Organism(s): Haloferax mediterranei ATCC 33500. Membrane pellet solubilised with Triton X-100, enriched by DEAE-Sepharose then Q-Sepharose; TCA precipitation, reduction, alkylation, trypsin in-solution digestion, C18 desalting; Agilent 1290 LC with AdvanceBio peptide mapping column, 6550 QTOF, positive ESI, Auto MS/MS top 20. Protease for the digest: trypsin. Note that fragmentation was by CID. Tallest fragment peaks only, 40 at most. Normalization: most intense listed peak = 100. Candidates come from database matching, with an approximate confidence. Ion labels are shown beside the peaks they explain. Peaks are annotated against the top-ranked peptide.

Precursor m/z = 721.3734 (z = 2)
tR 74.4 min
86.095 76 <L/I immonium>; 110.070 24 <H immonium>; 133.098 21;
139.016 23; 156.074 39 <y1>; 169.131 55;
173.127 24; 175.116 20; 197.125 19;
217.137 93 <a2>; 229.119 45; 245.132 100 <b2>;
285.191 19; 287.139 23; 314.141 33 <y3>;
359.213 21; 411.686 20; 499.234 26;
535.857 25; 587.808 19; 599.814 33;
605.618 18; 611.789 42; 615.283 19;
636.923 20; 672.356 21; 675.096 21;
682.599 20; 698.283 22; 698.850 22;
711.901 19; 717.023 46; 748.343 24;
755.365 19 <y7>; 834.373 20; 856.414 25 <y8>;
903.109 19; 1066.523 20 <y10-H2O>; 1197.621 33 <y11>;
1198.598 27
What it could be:
1. IMIDLTQEAITGH: more likely than not
Neutral mass: 1440.732 Da